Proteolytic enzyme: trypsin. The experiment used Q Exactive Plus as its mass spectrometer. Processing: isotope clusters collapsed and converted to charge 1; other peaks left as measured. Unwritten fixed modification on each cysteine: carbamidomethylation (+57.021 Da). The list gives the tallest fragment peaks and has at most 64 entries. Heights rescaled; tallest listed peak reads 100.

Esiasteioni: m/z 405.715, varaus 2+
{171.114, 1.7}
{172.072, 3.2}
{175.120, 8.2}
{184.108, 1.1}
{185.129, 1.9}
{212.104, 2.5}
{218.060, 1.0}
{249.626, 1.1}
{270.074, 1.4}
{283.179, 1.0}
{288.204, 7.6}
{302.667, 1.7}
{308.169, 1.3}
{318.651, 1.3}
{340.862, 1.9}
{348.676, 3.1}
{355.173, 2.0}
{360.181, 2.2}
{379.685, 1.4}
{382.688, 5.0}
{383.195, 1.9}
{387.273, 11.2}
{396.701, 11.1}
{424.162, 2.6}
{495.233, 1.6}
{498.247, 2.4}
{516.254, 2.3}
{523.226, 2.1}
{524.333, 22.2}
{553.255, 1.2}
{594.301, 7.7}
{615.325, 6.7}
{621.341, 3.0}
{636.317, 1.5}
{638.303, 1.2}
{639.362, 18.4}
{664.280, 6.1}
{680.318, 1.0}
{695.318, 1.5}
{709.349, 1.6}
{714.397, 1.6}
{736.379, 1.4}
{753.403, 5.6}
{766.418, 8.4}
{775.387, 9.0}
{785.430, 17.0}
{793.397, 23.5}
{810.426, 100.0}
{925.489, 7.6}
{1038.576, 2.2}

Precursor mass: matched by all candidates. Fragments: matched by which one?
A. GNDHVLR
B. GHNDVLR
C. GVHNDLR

A.

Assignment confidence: very high
Assigned peaks:
- 172.072: b2
- 175.120: y1
- 270.074: b3-NH3
- 288.204: y2
- 387.273: y3
- 424.162: b4
- 495.233: a5
- 523.226: b5
- 524.333: y4
- 636.317: b6
- 639.362: y5
- 736.379: y6-NH3
- 753.403: y6
- 810.426: prec